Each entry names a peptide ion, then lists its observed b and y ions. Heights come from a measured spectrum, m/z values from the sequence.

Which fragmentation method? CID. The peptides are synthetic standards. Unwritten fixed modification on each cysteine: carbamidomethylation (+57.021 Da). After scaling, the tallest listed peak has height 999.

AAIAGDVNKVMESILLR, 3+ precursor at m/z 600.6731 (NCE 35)
175.119, 34 "y1"
201.147, 16 "y3++"
256.166, 133 "b3"
288.203, 229 "y2"
301.205, 12 "y5++"
327.203, 124 "b4"
365.727, 26 "y6++"
384.224, 48 "b5"
401.287, 764 "y3"
420.732, 125 "b9++"
431.247, 192 "y7++"
470.267, 321 "b10++"
480.781, 53 "y8++"
499.251, 68 "b6"
514.371, 225 "y4"
535.787, 287 "b11++"
544.828, 35 "y9++"
600.308, 1 "b12++"
601.403, 2 "y5"
601.850, 2 "y10++"
643.824, 275 "b13++"
651.384, 93 "y11++"
700.366, 341 "b14++"
708.898, 154 "y12++"
712.362, 63 "b8"
730.446, 372 "y6"
737.408, 999 "y13++"
756.908, 404 "b15++"
772.927, 928 "y14++"
813.450, 199 "b16++"
829.469, 304 "y15++"
840.457, 175 "b9"
861.486, 302 "y7"
864.987, 15 "y16++"
939.526, 295 "b10"
960.555, 31 "y8"
1070.566, 46 "b11"
1088.650, 3 "y9"
1199.609, 7 "b12"
1286.641, 6 "b13"
1301.761, 1 "y11"
1399.725, 1 "b14"

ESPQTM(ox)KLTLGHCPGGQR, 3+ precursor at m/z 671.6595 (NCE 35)
209.114, 3 "y4++"
217.082, 8 "b2"
257.640, 3 "y5++"
303.178, 4 "y2"
314.135, 3 "b3"
337.656, 12 "y6++"
360.199, 7 "y3"
406.185, 40 "y7++"
417.220, 13 "y4"
434.696, 24 "y8++"
442.193, 7 "b4"
466.231, 9 "b8++"
491.238, 25 "y9++"
514.273, 159 "y5"
516.755, 11 "b9++"
541.762, 25 "y10++"
543.241, 30 "b5"
573.297, 22 "b10++"
598.304, 63 "y11++"
601.808, 26 "b11++"
662.351, 257 "y12++"
670.337, 1 "b12++"
674.304, 15 "y6"
735.869, 29 "y13++"
750.353, 59 "b13++"
786.393, 62 "y14++"
798.879, 16 "b14++"
811.363, 36 "y7"
818.371, 11 "b7"
827.390, 14 "b15++"
850.422, 25 "y15++"
855.901, 15 "b16++"
868.384, 37 "y8"
898.948, 999 "y16++"
919.930, 16 "b17++"
942.464, 23 "y17++"
981.468, 12 "y9"
1032.503, 6 "b9"
1082.516, 6 "y10"
1145.587, 2 "b10"
1195.600, 20 "y11"
1202.609, 6 "b11"
1323.695, 1 "y12"
1339.667, 2 "b12"

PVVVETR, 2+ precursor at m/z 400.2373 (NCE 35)
175.119, 9 "y1"
197.128, 332 "b2"
276.167, 60 "y2"
296.197, 153 "b3"
302.177, 5 "y5++"
405.209, 51 "y3"
504.278, 280 "y4"
524.308, 26 "b5"
603.346, 999 "y5"
625.356, 4 "b6"
702.414, 67 "y6"